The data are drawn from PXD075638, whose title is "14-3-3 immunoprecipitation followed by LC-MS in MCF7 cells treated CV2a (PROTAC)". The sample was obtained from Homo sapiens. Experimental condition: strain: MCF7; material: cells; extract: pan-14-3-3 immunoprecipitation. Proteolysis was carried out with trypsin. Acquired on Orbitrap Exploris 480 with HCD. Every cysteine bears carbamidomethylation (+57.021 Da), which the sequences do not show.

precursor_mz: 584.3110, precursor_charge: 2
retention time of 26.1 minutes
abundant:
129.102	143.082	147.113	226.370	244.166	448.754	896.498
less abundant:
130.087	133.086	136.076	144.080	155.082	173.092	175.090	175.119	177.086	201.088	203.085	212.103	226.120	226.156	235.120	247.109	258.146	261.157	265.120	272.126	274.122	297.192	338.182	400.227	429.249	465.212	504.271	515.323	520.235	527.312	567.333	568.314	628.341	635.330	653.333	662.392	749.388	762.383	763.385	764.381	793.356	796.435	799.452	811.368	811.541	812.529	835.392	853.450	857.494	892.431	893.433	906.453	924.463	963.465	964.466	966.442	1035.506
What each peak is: 147.11 y1 +K; 244.17 y2 +P; 515.32 y5 +GTL; 662.39 y6 +F; 799.45 y7 +H; 400.23 y7(2+); 896.50 y8 +P; 448.75 y8(2+); 143.08 b2 +AA; 272.13 b3 +E; 811.37 b8; 924.46 b9 +L; 129.10 y1-H2O; 130.09 y1-NH3; 226.16 y2-H2O; 504.27 y9-H2O(2+); 793.36 b8-H2O; 906.45 b9-H2O
Peptide: AAEPHFGTLPK
Confidence: 99%
Molecular formula: C54H82N14O15
Calculated monoisotopic mass: 1166.6084 Da
Error: -0.8 ppm
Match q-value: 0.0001
Protein match: Kinase suppressor of Ras 1 (KSR1, Q8IVT5)
Position in protein: 418-428
Order not fixed by the main ion series: G7-T8